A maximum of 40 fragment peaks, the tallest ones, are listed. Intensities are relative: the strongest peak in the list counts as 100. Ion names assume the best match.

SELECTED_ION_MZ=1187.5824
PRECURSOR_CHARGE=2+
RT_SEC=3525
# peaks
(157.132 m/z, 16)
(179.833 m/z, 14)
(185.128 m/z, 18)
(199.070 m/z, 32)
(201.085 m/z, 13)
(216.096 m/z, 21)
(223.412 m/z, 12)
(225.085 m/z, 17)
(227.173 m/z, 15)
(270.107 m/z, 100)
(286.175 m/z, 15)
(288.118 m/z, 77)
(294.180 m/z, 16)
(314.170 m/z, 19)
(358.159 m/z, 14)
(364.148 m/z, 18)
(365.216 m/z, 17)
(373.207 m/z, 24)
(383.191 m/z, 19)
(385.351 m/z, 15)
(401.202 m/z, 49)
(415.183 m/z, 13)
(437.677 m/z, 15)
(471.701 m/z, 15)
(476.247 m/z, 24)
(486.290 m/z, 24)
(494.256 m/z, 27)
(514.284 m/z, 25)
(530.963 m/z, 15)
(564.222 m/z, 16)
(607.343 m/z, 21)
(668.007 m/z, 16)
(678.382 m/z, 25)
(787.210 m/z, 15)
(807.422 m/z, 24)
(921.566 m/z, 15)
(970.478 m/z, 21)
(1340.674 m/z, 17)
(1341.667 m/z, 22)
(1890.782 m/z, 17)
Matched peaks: 157.132 internal-AI-CO, 185.128 internal-AI, 199.070 b2-H2O, 201.085 internal-AE, 227.173 internal-IL, 270.107 b3-H2O, 286.175 internal-TAI, 288.118 b3, 294.180 y2, 314.170 internal-LAE, 358.159 internal-DEL, 364.148 internal-AEY, 365.216 y3, 373.207 a4, 383.191 b4-H2O, 401.202 b4, 415.183 internal-DELG, 476.247 y4-H2O, 486.290 a5, 494.256 y4, 514.284 b5, 607.343 y5, 678.382 y6, 807.422 y7, 970.478 y8, 1340.674 y12, 1341.667 y12 isotope
Call: N[Deamidated]TAILYDELGLAEYEAIEAFK (95%)
Calculated mass: 2373.1628 Da; Matched intensity: 78%; Source protein: Glucosamine-6-phosphate deaminase (nagB, A5FB65); Protein positions: 646-666; Species: Flavobacterium johnsoniae

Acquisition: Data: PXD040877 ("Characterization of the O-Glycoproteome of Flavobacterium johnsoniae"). The sample was obtained from Flavobacterium johnsoniae UW101. The sample: strain: UW101; material: soluble fraction; extract: SDS-PAGE gel bands, trypsin digest. Digestion of the proteins employed trypsin. Spectra from Orbitrap Fusion Lumos.